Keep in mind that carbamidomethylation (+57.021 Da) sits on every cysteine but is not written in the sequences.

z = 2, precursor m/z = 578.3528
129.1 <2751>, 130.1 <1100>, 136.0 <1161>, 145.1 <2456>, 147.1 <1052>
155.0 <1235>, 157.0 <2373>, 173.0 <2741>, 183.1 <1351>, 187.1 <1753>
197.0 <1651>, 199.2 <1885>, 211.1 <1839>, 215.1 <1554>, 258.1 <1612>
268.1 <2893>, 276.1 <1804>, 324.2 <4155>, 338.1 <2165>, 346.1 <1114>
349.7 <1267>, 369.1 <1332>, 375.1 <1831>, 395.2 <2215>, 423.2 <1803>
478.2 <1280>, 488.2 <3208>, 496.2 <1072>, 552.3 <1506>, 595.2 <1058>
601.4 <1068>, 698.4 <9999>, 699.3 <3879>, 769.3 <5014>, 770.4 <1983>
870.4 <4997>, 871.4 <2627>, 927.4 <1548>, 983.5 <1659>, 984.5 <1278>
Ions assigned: 147.1 [y1]; 276.1 [y2]; 375.1 [y3]; 488.2 [y4]; 601.4 [y5]; 698.4 [y6]; 349.7 [y6++]; 769.3 [y7]; 870.4 [y8]; 983.5 [y9]; 173.0 [b2]; 129.1 [y1-H2O]; 155.0 [b2-H2O]; 268.1 [b3-H2O]; 369.1 [b4-H2O]; 145.1 [a2]; 258.1 [a3]; 699.3 [y6 M+1]; 770.4 [y7 M+1]; 871.4 [y8 M+1]; 984.5 [y9 M+1]
Best hit: ATLTAPILVEK (99%)
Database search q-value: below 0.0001
Protein match: Methyl-accepting chemotaxis sensory transducer with GAF sensor (Tery_0715, Q118C6)
Residues: 738-748
Species: Trichodesmium erythraeum
Neutral mass: 1154.691 Da
Order taken from the database: A1-T2

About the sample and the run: This sample is of Trichodesmium erythraeum IMS101 origin. Digestion of the proteins employed trypsin. Acquisition was done on Orbitrap Fusion. Low-resolution MS/MS; allow 0.5 m/z on fragment masses.